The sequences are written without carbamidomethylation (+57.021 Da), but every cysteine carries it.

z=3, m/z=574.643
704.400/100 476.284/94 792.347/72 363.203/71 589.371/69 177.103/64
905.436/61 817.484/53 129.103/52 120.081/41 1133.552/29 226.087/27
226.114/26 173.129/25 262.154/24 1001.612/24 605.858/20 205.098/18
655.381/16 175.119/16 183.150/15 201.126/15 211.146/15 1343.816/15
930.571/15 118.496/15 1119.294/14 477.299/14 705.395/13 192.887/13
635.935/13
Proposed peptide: GFGSDKEAILDLITSR
Certainty: near certain, 99%
Elemental formula: C75H124N20O26; Explained intensity: 71%; Backbone bonds with an ion: 10 of 15; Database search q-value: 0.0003; Protein: Annexin (ANXA6, A0A6J0UY67); Organism: Pogona vitticeps; Measured neutral mass: 1720.907 Da; Stretches of unproven order: G1-F2, G3-E7
Fragment annotation: 175.119 [y1+]; 262.154 [y2+]; 363.203 [y3+]; 476.284 [y4+]; 589.371 [y5+]; 704.400 [y6+]; 817.484 [y7+]; 930.571 [y8+]; 1001.612 [y9+]; 205.098 [b2+]; 792.347 [b8+]; 905.436 [b9+]; 1133.552 [b11+]; 177.103 [a2+]; 120.081 [imm. F]

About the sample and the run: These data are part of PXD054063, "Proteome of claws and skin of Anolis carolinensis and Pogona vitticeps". Species listed for the study: Anolis carolinensis and Pogona vitticeps. Sample details: material: back skin. Proteins were subjected to digestion with trypsin. Fragment spectra were generated by HCD and measured on Orbitrap Exploris 480.